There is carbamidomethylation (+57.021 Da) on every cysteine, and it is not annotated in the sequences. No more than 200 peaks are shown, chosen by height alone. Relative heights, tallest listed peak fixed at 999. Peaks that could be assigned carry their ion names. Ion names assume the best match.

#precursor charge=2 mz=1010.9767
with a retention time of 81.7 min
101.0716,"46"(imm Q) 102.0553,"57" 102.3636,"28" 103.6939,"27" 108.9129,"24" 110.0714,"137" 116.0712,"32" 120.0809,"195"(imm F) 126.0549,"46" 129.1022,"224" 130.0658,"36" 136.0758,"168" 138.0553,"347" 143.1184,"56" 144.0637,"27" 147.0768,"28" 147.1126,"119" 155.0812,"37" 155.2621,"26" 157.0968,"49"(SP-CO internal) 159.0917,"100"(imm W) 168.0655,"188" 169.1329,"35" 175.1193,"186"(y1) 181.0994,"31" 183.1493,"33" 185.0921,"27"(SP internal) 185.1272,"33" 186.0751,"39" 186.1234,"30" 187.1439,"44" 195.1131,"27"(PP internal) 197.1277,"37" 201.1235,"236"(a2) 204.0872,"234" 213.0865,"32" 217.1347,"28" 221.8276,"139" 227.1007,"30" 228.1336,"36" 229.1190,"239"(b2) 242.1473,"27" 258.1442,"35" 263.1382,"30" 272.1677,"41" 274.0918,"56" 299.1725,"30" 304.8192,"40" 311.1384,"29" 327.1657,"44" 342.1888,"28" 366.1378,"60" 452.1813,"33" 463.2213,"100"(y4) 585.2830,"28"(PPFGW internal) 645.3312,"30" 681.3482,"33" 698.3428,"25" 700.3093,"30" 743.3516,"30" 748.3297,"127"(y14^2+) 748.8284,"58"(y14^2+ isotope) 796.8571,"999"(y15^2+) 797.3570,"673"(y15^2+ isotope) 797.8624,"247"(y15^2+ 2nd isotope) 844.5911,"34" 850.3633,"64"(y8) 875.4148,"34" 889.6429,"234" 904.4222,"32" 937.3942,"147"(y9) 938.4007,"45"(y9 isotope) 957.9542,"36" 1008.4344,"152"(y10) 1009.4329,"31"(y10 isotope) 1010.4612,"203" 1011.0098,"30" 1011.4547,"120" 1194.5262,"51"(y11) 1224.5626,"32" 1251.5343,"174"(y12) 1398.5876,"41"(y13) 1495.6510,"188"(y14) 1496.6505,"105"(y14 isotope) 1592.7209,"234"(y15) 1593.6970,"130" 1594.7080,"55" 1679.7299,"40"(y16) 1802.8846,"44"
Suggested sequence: N[+0.9840]LLSPPFGWASGSQDSNSR - medium / NLLSPPFGWASGSQDSNSR with an M+1 precursor - very low
The extra dalton could be deamidation or an isotope peak.
Source protein: E3 ubiquitin-protein ligase UBR4 (UBR4, Q5T4S7); Species: Homo sapiens

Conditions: The biological material was derived from Homo sapiens. The experiment used HCD for fragmentation.